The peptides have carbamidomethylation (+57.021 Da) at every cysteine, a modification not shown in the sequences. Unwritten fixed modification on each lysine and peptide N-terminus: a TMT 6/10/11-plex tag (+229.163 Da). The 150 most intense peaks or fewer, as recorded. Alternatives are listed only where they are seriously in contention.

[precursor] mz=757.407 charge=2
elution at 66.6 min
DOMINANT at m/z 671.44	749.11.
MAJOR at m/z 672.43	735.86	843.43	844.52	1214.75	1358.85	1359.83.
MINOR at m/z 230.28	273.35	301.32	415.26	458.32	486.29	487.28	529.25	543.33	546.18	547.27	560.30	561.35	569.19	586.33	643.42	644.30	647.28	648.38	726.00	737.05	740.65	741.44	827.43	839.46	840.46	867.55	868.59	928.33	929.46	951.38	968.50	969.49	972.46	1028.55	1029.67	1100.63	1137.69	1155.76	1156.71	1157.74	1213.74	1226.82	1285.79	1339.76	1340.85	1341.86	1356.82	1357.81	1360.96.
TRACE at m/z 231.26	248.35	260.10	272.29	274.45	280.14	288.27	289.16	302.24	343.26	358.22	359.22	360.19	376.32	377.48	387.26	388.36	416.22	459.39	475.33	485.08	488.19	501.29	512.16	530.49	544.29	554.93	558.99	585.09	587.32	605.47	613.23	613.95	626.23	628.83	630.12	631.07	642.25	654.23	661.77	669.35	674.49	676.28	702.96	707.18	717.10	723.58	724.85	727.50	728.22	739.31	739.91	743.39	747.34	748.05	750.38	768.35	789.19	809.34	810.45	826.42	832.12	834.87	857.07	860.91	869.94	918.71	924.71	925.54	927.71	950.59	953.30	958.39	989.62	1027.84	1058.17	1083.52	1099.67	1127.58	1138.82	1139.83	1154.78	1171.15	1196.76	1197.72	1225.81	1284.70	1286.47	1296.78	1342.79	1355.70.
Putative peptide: AGGAGQPVTWANR
Estimated probability: 99%
Molecular formula: C63[13C]4H105N20[15N]O19
Calculated monoisotopic mass: 1512.8000 Da
Cleavages seen: 11 of 12
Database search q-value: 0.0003
Neutral mass: 1512.799 Da
Peak assignments: 273.35 is a1; 289.16 is y2; 301.32 is b1; 343.26 is y3-NH3; 358.22 is b2; 360.19 is y3; 387.26 is a3; 415.26 is b3; 416.22 is b3 13C; 458.32 is a4; 486.29 is b4; 529.25 is y4-NH3; 543.33 is b5; 546.18 is y4; 643.42 is a6; 647.28 is y5; 671.44 is b6; 672.43 is b6 13C; 750.38 is b7-H2O; 826.42 is y7-NH3; 843.43 is y7; 867.55 is b8; 868.59 is b8 13C; 950.59 is b9-H2O; 968.50 is b9; 1028.55 is y9; 1099.67 is y10; 1137.69 is b10-NH3; 1138.82 is b10-NH3 13C; 1154.78 is b10; 1197.72 is a11; 1213.74 is y12; 1225.81 is b11; 1339.76 is b12

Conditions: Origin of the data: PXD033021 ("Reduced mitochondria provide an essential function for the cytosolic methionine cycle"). Origin (species): Paratrimastix pyriformis. Enzymatic digestion was performed using trypsin. The mass spectrometer used was Orbitrap Fusion, with CID as the fragmentation method. MS2 resolution: low (0.5 m/z tolerance).